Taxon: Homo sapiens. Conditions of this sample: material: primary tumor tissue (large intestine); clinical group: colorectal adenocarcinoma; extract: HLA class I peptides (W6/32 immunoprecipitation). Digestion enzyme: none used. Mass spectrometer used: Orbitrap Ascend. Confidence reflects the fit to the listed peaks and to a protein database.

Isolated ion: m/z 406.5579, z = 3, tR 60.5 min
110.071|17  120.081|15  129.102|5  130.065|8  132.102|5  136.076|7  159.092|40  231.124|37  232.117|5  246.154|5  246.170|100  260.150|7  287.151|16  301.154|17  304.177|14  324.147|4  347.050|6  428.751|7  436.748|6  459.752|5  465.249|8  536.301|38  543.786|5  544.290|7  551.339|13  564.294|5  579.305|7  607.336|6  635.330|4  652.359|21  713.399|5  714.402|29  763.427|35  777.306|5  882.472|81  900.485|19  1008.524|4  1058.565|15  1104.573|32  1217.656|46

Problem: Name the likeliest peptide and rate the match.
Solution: FRPYAKHWL
Reliability: 0.99

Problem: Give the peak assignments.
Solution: y1 at 132.102; b2 at 304.177; b4 at 564.294; b5 at 635.330; b6 at 763.427; b7 at 900.485; b8++ at 543.786; b2-NH3 at 287.151; b7-H2O at 882.472; a4 at 536.301; a5 at 607.336; p at 1217.656; Imm-H at 110.071; Imm-F at 120.081; Imm-Y at 136.076; Imm-W at 159.092

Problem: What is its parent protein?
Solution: DNA-dependent protein kinase catalytic subunit (PRKDC, P78527), residues 2157 to 2165.

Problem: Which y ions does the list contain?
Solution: y1.

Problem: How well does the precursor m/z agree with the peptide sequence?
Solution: Theoretical m/z = 406.5575, thus error = +1.1 ppm.